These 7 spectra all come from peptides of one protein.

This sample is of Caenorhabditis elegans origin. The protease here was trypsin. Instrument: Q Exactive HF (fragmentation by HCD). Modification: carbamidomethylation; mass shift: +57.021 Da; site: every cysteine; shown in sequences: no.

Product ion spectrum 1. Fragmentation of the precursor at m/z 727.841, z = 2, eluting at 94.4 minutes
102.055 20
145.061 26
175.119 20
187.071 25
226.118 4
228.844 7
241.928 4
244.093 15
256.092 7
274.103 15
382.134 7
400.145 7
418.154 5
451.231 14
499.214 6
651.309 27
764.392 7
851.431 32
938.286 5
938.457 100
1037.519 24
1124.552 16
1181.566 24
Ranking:
  SGEGSVSSLAEFER (prob. 99%)
Explained peaks: y1 = 175.119 | y3 = 451.231 | y5 = 651.309 | y6 = 764.392 | y7 = 851.431 | y8 = 938.457 | y9 = 1037.519 | y10 = 1124.552 | y11 = 1181.566 | b2 = 145.061 | b3 = 274.103 | b5 = 418.154 | b3-H2O = 256.092 | b5-H2O = 400.145 | b6-H2O = 499.214 | int(GE) = 187.071 | int(GEG) = 244.093 | imm E = 102.055

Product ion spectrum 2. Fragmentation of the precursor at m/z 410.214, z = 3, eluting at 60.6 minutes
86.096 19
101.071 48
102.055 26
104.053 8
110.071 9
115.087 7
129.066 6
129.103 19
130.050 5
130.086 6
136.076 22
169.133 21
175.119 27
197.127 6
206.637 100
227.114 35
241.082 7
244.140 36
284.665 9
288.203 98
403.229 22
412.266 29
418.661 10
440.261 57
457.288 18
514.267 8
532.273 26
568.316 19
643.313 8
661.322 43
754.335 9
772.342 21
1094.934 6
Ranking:
  SRPVQEEDLR (prob. 99%)
Explained peaks: y1 = 175.119 | y2 = 288.203 | y3 = 403.229 | y4 = 532.273 | y5 = 661.322 | b2 = 244.140 | b4 = 440.261 | b5 = 568.316 | b5++ = 284.665 | y4-H2O = 514.267 | y6-NH3 = 772.342 | b2-NH3 = 227.114 | a4 = 412.266 | int(PV-CO) = 169.133 | int(PV) = 197.127 | imm L/I = 86.096 | imm Q = 101.071 | imm E = 102.055

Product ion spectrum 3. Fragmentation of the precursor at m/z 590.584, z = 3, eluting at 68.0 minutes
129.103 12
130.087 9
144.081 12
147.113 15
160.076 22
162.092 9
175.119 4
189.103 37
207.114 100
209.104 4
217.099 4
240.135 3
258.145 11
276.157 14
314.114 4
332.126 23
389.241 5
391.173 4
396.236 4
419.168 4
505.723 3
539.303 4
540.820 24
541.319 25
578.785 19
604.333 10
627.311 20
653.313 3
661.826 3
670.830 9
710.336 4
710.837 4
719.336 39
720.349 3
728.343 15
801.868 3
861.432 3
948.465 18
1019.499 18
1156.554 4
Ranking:
  S[Phospho]FDSPHASEQSQIEK (prob. 95%)
Explained peaks: y1 = 147.113 | y2 = 276.157 | y3 = 389.241 | y5 = 604.333 | y7 = 861.432 | y8 = 948.465 | y9 = 1019.499 | y10 = 1156.554 | y10++ = 578.785 | y11++ = 627.311 | y12++ = 670.830 | y13++ = 728.343 | y14++ = 801.868 | y1-H2O = 129.103 | y1-NH3 = 130.087 | y2-H2O = 258.145 | y12-H2O++ = 661.826 | y13-H2O++ = 719.336 | b2-H3PO4 = 217.099 | b3-H3PO4 = 332.126 | int(HA) = 209.104

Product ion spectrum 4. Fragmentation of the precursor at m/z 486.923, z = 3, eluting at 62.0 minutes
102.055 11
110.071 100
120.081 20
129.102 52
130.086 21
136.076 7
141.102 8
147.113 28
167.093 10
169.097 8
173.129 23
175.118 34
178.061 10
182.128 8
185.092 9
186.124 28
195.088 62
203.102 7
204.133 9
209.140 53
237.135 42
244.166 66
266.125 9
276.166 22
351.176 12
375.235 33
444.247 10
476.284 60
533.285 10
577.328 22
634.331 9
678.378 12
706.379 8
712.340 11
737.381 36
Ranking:
  NVHTVTETTTVTR (prob. 99%)
Explained peaks: y1 = 175.118 | y2 = 276.166 | y3 = 375.235 | y4 = 476.284 | y5 = 577.328 | y6 = 678.378 | b3 = 351.176 | b5-H2O = 533.285 | b6-H2O = 634.331 | a2 = 186.124 | imm E = 102.055 | imm H = 110.071

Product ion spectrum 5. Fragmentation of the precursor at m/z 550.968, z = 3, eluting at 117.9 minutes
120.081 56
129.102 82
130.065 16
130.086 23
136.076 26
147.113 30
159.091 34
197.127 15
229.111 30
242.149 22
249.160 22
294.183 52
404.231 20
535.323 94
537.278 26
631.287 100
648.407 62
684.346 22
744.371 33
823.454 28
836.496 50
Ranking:
  KNQMEIASTLLQFK (prob. 99%)
Explained peaks: y1 = 147.113 | y2 = 294.183 | y4 = 535.323 | y5 = 648.407 | y7 = 836.496 | b5 = 631.287 | b6 = 744.371 | y1-H2O = 129.102 | y1-NH3 = 130.086 | y3-H2O = 404.231 | int(LQ) = 242.149 | imm F = 120.081

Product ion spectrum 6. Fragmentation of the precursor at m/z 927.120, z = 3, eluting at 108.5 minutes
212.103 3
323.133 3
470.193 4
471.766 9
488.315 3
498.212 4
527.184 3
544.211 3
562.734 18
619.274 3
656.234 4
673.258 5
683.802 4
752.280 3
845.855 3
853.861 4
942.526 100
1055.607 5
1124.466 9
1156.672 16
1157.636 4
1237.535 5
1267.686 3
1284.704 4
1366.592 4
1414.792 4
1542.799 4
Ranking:
  QYHDEPPQEIEEQTIPEEVTVLR (prob. 99%)
Explained peaks: y4 = 488.315 | y8 = 942.526 | y8++ = 471.766 | y9 = 1055.607 | y10 = 1156.672 | y11 = 1284.704 | y13 = 1542.799 | b4 = 544.211 | b5 = 673.258 | b8++ = 498.212 | b9 = 1124.466 | b9++ = 562.734 | b10 = 1237.535 | b10++ = 619.274 | b11 = 1366.592 | b11++ = 683.802 | y11-NH3 = 1267.686 | b4-NH3 = 527.184 | b5-NH3 = 656.234 | b14-H2O++ = 853.861

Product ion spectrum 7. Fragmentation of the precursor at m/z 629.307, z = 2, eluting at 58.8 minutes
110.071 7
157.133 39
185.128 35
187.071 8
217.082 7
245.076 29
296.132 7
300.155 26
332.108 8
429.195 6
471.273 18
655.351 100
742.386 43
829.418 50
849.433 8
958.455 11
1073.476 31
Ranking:
  LADESSPSPAQR (prob. 99%)
Explained peaks: y4 = 471.273 | y6 = 655.351 | y7 = 742.386 | y8 = 829.418 | y9 = 958.455 | y10 = 1073.476 | b2 = 185.128 | b3 = 300.155 | b4 = 429.195 | a2 = 157.133 | int(AD) = 187.071 | int(ES) = 217.082 | int(DE) = 245.076 | int(DES) = 332.108

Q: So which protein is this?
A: AO13 ankyrin (unc-44, Q17343).